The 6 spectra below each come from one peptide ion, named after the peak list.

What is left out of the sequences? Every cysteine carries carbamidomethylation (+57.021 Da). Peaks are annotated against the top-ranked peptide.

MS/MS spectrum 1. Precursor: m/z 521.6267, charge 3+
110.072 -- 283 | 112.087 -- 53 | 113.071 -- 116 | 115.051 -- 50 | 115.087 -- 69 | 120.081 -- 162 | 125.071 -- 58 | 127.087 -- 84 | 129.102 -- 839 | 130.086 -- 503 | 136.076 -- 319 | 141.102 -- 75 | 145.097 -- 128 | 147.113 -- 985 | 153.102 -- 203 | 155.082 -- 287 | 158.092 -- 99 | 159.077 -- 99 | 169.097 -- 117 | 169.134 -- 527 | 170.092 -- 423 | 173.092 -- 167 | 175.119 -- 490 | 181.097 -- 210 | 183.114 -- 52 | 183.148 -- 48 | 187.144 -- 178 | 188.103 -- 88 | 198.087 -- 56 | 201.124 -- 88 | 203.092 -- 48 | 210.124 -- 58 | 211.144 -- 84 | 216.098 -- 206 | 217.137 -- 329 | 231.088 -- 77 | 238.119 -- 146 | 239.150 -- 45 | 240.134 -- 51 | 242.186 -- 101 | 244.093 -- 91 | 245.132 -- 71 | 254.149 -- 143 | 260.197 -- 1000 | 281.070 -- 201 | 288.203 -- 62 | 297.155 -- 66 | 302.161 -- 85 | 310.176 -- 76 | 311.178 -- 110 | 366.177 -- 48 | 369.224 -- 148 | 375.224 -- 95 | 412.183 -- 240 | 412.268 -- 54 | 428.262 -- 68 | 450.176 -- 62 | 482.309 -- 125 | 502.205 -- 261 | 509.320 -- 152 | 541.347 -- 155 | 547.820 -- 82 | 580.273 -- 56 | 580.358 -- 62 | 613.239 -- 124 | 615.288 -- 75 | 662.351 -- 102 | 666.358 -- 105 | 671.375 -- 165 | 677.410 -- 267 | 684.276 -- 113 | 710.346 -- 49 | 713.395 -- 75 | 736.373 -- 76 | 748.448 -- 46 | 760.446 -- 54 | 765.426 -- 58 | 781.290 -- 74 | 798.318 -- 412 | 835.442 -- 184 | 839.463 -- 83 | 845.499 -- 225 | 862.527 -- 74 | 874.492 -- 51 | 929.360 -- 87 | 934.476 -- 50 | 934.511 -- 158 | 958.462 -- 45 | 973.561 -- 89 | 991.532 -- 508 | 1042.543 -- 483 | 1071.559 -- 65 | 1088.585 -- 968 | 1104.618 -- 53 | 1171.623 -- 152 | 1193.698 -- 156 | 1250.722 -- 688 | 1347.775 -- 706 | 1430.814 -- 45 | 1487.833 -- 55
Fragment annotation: 147.113: y1 +K, 260.197: y2 +I, 375.224: y3 +D, 671.375: y6 +PAQ, 839.463: y8 +PA, 547.820: y10^2 +VR, 1193.698: y11 +V, 1250.722: y12 +G, 1347.775: y13 +P, 115.051: b2 +GG, 216.098: b3 +T, 129.102: y1-H2O, 130.086: y1-NH3, 242.186: y2-H2O, 1430.814: y14-H2O, 1487.833: y15-H2O, 198.087: b3-H2O, 874.492: b10-H2O, 1171.623: b13-NH3, 188.103: a3, 240.134: internal APA, 254.149: internal PGV, 297.155: internal PAQ, 412.183: internal PAQD, 412.268: internal GVVR, 509.320: internal PGVVR, 580.273: internal PAPAQD, 112.087: immonium R-NH3
Likeliest peptide: GGTPGVVRPAPAQDIK
Certainty: near certain
Modifications: none

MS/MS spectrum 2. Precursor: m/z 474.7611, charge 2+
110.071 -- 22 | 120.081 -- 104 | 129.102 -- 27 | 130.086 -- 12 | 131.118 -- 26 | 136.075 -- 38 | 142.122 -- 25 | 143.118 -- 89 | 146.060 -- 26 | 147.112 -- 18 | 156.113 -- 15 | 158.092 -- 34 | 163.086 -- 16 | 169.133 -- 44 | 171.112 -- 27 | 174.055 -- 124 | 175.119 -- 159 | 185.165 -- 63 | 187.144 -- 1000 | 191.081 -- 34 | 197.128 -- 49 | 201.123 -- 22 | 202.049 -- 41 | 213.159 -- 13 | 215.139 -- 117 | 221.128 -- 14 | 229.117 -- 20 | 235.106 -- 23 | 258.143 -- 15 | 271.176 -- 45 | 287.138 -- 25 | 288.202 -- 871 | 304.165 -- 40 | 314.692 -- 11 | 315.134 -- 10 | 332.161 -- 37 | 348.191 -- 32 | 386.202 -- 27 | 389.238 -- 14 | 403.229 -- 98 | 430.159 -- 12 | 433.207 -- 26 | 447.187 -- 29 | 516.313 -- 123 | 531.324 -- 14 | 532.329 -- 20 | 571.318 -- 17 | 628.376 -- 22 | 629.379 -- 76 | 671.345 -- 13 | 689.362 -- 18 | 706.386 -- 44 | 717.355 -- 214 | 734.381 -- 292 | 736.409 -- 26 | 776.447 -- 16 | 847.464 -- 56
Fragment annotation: 175.119: y1 +R, 288.202: y2 +L, 403.229: y3 +D, 516.313: y4 +I, 734.381: y5 +W(+31.99), 847.464: y6 +L, 215.139: b2 +TL, 433.207: b3 +W(+31.99), 158.092: y1-NH3, 271.176: y2-NH3, 386.202: y3-NH3, 717.355: y5-NH3, 197.128: b2-H2O, 187.144: a2, 201.123: internal ID-CO, 229.117: internal ID, 304.165: internal LW(+31.99)-CO, 332.161: internal LW(+31.99), 447.187: internal W(+31.99)ID
Likeliest peptide: TLW(+31.99)IDLR
Certainty: very likely
Modifications: dioxidation on W3

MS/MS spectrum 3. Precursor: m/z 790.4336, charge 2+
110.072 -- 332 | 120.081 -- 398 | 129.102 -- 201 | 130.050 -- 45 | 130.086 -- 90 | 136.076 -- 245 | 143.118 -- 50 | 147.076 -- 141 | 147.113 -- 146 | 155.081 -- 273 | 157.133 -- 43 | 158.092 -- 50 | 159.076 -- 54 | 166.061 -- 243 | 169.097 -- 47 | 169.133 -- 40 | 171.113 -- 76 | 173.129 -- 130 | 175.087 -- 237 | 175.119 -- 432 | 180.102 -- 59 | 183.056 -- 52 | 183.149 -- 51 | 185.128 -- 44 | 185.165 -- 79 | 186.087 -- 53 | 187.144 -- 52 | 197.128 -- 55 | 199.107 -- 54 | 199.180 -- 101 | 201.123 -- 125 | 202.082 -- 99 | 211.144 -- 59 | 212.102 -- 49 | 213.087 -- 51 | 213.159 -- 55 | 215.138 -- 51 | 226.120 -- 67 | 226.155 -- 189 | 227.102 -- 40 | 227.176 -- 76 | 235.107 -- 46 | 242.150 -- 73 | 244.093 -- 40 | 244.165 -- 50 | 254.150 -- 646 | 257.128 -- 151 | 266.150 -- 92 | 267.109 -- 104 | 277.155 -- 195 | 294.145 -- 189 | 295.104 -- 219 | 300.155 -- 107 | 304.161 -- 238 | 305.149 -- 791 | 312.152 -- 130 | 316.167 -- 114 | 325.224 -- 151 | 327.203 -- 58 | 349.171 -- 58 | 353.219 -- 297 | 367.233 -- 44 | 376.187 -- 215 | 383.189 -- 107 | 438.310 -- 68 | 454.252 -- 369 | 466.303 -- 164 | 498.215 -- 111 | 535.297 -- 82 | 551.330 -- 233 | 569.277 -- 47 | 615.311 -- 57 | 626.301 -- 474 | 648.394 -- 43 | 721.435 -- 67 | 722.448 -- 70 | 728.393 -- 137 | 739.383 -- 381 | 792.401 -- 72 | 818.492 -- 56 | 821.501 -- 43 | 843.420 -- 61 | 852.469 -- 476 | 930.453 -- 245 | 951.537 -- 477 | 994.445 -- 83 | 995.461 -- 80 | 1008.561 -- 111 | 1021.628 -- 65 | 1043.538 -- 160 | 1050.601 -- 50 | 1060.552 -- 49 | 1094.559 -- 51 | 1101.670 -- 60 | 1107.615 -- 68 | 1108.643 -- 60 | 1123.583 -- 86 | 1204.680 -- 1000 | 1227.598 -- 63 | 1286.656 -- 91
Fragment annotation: 175.119: y1 +R, 454.252: y4 +AAH, 569.277: y5 +D, 626.301: y6 +G, 739.383: y7 +I, 852.469: y8 +L, 951.537: y9 +V, 1050.601: y10 +V, 1107.615: y11 +G, 1204.680: y12 +P, 305.149: b2 +(+27.99)-YI, 376.187: b3 +A, 728.393: b7, 158.092: y1-NH3, 277.155: a2, 226.120: internal APG, 244.093: internal GDA, 254.150: internal PGV, 353.219: internal PGVV, 466.303: internal PGVVL, 110.072: immonium H, 136.076: immonium Y
Likeliest peptide: (+27.99)-YIAPGVVLIGDAAHR
Certainty: very likely
Modifications: formylation on the N-terminus

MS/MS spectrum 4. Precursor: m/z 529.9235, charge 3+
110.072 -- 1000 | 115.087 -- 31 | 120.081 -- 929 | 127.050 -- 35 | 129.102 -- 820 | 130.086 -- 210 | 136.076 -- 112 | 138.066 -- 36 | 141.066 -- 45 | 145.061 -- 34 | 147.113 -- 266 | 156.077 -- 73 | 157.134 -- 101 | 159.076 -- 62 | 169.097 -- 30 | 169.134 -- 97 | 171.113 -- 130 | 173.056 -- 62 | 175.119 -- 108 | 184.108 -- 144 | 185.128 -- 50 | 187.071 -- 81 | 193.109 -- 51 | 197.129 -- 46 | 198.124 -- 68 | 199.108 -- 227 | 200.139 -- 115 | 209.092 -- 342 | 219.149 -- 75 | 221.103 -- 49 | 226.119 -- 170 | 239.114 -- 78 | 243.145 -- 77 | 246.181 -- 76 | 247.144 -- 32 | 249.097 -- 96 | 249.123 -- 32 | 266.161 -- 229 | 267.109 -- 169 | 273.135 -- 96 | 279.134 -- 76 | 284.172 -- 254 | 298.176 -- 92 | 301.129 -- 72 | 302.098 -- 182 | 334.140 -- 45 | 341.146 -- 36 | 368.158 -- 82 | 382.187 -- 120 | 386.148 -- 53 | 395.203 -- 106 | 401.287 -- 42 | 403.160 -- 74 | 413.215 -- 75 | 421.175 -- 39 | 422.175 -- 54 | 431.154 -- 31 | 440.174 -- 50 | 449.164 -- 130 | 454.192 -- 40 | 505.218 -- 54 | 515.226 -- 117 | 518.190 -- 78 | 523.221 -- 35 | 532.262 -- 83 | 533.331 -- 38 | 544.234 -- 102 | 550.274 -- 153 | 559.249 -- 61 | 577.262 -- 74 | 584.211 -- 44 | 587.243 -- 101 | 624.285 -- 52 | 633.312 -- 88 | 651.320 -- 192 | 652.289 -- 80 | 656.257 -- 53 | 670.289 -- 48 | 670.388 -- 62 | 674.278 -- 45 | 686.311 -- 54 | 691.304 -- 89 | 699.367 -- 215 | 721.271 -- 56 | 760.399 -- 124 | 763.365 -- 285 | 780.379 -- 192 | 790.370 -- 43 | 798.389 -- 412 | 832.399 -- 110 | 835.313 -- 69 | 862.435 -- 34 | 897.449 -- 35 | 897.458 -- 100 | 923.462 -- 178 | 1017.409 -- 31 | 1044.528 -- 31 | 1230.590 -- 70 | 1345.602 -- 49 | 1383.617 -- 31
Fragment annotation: 147.113: y1 +K, 284.172: y2 +H, 413.215: y3 +E, 550.274: y4 +H, 651.320: y5 +T, 798.389: y6 +F, 897.458: y7 +V, 1044.528: y8 +F, 1230.590: y10 +GE, 243.145: b2 +NK, 544.234: b5 +N(+0.98)GE, 691.304: b6 +F, 790.370: b7 +V, 129.102: y1-H2O, 130.086: y1-NH3, 266.161: y2-H2O, 395.203: y3-H2O, 532.262: y4-H2O, 633.312: y5-H2O, 780.379: y6-H2O, 226.119: b2-NH3, 341.146: b3-NH3, 674.278: b6-NH3, 145.061: internal N(+0.98)G-CO, 159.076: internal GE-CO, 173.056: internal N(+0.98)G, 187.071: internal GE, 219.149: internal FV-CO, 221.103: internal TH-H2O, 239.114: internal TH, 247.144: internal FV, 249.097: internal HE-H2O, 249.123: internal FT, 267.109: internal HE, 302.098: internal N(+0.98)GE, 334.140: internal GEF, 368.158: internal THE, 449.164: internal N(+0.98)GEF, 505.218: internal THEH, 515.226: internal FTHE, 110.072: immonium H, 120.081: immonium F
Likeliest peptide: NKN(+0.98)GEFVFTHEHK
Certainty: near certain
Modifications: deamidation on N3

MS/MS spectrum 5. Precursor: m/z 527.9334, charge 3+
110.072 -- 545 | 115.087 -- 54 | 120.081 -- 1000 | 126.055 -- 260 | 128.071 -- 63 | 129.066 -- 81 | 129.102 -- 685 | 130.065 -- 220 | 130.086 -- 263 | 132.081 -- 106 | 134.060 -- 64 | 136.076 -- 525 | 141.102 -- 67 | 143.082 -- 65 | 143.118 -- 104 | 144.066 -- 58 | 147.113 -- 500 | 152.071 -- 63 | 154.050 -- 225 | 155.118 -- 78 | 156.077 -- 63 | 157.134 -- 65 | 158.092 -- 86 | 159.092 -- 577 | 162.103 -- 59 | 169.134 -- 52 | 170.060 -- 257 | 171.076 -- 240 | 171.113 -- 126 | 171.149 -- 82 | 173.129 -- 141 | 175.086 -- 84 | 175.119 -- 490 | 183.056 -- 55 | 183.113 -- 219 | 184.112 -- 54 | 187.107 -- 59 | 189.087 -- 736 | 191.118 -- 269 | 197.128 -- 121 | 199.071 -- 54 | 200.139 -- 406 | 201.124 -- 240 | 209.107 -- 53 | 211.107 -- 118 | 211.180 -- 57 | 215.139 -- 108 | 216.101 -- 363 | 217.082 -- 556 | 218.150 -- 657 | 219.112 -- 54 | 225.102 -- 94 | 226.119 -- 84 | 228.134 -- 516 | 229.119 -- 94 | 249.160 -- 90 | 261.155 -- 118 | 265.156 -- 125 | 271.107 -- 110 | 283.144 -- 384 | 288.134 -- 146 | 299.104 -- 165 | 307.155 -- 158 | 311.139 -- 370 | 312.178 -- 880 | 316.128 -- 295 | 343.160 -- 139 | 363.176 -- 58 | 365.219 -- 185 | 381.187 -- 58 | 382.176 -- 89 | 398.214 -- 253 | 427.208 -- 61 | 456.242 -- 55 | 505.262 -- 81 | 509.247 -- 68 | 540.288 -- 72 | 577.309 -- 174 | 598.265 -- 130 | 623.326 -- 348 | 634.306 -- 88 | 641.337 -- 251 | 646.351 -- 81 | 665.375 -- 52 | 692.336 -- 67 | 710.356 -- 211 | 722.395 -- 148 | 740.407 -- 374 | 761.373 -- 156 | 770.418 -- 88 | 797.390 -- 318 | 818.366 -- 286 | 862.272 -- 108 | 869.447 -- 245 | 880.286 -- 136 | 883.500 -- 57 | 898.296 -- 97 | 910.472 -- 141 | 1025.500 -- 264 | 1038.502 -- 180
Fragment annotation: 147.113: y1 +K, 261.155: y2 +N, 398.214: y3 +H, 623.326: y5 +PQ, 710.356: y6 +S, 797.390: y7 +S, 910.472: y8 +L, 1025.500: y9 +D, 217.082: b2 +SE, 129.102: y1-H2O, 130.086: y1-NH3, 381.187: y3-NH3, 509.247: y4-NH3, 199.071: b2-H2O, 1038.502: b10-H2O, 189.087: a2, 343.160: internal NLD, 363.176: internal PQH, 456.242: internal INLD, 110.072: immonium H
Likeliest peptide: SEINLDLSSPQHNK
Certainty: near certain
Modifications: none

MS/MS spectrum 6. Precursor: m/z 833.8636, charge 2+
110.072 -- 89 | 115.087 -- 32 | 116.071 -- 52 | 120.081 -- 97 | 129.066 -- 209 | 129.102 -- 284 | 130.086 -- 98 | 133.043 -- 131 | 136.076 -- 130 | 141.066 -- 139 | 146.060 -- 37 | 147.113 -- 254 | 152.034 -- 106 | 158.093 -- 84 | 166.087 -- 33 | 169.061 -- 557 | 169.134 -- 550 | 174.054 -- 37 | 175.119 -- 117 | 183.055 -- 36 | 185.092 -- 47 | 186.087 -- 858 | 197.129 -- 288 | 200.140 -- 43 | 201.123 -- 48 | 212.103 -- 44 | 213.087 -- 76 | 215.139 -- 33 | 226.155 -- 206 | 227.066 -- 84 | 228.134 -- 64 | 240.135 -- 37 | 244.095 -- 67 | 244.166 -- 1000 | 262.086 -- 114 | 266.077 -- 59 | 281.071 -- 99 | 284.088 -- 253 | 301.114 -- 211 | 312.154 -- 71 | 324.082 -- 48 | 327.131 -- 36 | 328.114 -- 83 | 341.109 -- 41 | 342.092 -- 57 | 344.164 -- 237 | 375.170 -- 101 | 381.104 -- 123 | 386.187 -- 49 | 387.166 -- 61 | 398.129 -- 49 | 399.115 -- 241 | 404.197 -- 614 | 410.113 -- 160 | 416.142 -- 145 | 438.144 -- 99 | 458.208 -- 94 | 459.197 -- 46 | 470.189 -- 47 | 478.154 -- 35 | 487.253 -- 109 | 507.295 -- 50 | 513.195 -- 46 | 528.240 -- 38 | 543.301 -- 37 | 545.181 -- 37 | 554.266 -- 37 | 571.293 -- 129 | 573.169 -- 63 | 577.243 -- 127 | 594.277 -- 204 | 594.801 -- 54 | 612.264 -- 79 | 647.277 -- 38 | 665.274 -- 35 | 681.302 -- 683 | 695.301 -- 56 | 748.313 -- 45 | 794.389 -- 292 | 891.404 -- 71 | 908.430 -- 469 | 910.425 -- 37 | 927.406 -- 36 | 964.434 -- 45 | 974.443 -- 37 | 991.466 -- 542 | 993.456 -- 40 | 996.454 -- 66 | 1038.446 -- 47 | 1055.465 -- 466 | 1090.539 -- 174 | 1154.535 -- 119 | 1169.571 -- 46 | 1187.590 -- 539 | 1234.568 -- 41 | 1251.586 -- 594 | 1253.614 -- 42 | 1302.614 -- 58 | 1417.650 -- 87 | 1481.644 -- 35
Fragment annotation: 147.113: y1 +K, 244.166: y2 +P, 404.197: y3 +C, 594.277: y4 +W(+3.99), 681.302: y5 +S, 794.389: y6 +L, 908.430: y7 +N, 1055.465: y8 +M(+15.99), 528.240: y8^2, 1154.535: y9 +V, 1251.586: y10 +P, 1481.644: y12 +DD, 186.087: b2 +GQ, 301.114: b3 +D, 416.142: b4 +D, 513.195: b5 +P, 612.264: b6 +V, 129.102: y1-H2O, 130.086: y1-NH3, 226.155: y2-H2O, 386.187: y3-H2O, 387.166: y3-NH3, 577.243: y4-NH3, 891.404: y7-NH3, 991.466: y8-CH4SO, 1038.446: y8-NH3, 1090.539: y9-CH4SO, 1187.590: y10-CH4SO, 1234.568: y10-NH3, 1302.614: y11-CH4SO, 1417.650: y12-CH4SO, 169.061: b2-NH3, 284.088: b3-NH3, 398.129: b4-H2O, 399.115: b4-NH3, 695.301: b7-CH4SO, 158.093: a2, 169.134: internal PV-CO, 185.092: internal DP-CO, 197.129: internal PV, 200.140: internal NL-CO, 201.123: internal LS, 213.087: internal DP, 228.134: internal NL, 244.095: internal QD, 262.086: internal M(+15.99)N, 312.154: internal DPV, 328.114: internal DDP, 344.164: internal PVM(+15.99), 375.170: internal M(+15.99)NL, 438.144: internal SW(+3.99)C, 458.208: internal PVM(+15.99)N, 571.293: internal PVM(+15.99)NL, 133.043: immonium C(cam)
Likeliest peptide: GQDDPVM(+15.99)NLSW(+3.99)CPK
Certainty: very likely
Modifications: oxidation on M7 and oxidation to kynurenine on W11

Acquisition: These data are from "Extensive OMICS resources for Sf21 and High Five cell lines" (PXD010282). Organisms in this study: Spodoptera frugiperda and Trichoplusia ni. Enzyme used for proteolysis: trypsin. The peak lists were processed by MaxQuant, which moves fragments of known charge to their 1+ m/z.